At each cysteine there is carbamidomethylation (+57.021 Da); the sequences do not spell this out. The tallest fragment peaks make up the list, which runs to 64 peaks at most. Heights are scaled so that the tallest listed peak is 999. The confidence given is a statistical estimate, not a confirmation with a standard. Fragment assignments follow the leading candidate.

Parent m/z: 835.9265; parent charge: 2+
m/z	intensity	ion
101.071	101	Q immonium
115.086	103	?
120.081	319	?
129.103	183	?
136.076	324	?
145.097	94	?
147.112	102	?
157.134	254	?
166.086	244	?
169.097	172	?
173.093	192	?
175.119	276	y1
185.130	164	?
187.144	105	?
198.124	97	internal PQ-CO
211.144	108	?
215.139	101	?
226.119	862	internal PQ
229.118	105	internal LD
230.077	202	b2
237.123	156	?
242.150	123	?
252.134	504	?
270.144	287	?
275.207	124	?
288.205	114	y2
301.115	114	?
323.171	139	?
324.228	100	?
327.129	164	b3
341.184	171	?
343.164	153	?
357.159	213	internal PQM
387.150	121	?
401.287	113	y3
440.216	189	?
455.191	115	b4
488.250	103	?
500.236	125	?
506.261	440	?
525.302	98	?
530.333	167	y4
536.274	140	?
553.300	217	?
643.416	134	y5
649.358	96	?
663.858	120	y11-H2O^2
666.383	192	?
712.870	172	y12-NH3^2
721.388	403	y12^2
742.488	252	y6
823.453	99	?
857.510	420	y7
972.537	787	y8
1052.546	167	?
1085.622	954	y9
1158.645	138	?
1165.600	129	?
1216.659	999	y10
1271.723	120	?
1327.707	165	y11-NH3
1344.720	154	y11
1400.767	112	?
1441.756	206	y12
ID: NDPQMLDDVIEIIR, probability 0.99
Error: +2.3 ppm; Bonds covered: 12 of 13; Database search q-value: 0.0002; Protein: Flagellar secretion chaperone FliS (fliS, Q9KQ65); Residues: 100-113; Protein's organism: Vibrio cholerae; Precursor neutral mass: 1669.838 Da

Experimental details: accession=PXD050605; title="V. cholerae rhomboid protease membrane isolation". Sample organism: Vibrio cholerae O1 biovar El Tor str. N16961. The proteins had been digested by trypsin. Which instrument? Orbitrap Fusion Lumos.